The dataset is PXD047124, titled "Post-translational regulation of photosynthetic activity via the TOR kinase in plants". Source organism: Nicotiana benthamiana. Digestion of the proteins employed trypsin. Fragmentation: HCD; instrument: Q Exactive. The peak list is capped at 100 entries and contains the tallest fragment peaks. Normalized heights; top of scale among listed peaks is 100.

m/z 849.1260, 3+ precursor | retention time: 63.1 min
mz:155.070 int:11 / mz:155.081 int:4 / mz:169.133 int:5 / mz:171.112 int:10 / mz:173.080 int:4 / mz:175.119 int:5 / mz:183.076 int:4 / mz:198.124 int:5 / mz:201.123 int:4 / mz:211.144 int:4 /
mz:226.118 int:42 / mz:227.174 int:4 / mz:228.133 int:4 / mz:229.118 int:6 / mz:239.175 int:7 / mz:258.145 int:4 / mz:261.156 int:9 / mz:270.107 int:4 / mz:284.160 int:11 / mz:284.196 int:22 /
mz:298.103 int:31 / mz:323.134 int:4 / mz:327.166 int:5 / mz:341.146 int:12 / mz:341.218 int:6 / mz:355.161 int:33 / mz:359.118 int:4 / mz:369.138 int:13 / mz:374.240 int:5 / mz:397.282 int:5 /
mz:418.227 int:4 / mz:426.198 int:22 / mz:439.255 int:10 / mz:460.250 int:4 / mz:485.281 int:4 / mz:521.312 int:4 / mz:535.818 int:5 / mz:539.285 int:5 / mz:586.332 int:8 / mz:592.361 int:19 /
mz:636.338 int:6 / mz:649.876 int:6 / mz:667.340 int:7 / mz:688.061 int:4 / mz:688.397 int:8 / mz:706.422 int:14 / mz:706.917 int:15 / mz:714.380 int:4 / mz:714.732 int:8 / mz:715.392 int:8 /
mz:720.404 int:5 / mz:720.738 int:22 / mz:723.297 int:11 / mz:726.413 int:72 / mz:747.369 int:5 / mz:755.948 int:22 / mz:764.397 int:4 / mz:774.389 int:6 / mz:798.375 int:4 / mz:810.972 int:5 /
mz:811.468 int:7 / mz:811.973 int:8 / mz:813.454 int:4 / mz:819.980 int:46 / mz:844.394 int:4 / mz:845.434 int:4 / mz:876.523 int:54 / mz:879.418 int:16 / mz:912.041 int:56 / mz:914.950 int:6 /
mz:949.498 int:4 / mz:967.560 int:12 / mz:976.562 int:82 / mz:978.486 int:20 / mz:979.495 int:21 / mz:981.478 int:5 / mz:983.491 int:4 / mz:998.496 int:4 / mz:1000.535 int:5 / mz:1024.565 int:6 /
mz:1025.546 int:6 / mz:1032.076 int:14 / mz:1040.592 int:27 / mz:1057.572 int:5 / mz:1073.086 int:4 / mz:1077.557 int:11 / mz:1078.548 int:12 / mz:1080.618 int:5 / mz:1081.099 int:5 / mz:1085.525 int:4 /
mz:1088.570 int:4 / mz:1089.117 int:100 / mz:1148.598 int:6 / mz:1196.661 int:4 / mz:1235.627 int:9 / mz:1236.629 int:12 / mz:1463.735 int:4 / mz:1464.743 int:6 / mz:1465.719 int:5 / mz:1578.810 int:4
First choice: [Gln->pyro-Glu]-QADAPQEALQVLDIVLRELPTSR (confidence 0.99)
Modifications: cyclisation to pyroglutamate on the N-terminus
Elemental formula: C111H185N31O37
Precursor mass error: +0.6 ppm
Bond coverage: 15 of 22
Observed mass: 2544.356 Da
Stretches of unproven order: Q1-A2, V15-L19, P20-S22
Fragment ions: 175.12 is y1 +R, 460.25 is y4 +PTS, 535.82 is y9++, 592.36 is y10++ +I, 649.88 is y11++ +D, 706.42 is y12++ +L, 755.95 is y13++ +V, 819.98 is y14++ +Q, 876.52 is y15++ +L, 912.04 is y16++ +A, 976.56 is y17++ +E, 1040.59 is y18++ +Q, 1089.12 is y19++ +P, 183.08 is b2 +[Gln->pyro-Glu]-QA, 298.10 is b3 +D, 369.14 is b4 +A, 723.30 is b7 +PQE, 810.97 is y14-H2O++, 811.47 is y14-NH3++, 967.56 is y17-H2O++, 1032.08 is y18-NH3++, 155.08 is a2, 270.11 is a3, 341.15 is a4, 198.12 is internal PQ-CO, 201.12 is internal LD-CO, 211.14 is internal LP, 226.12 is internal PQ, 228.13 is internal QV, 229.12 is internal LD, 341.22 is internal LQV, 355.16 is internal PQE, 426.20 is internal APQE, 539.29 is internal PQEAL, 667.34 is internal PQEALQ, 811.97 is y14-NH3++ iso1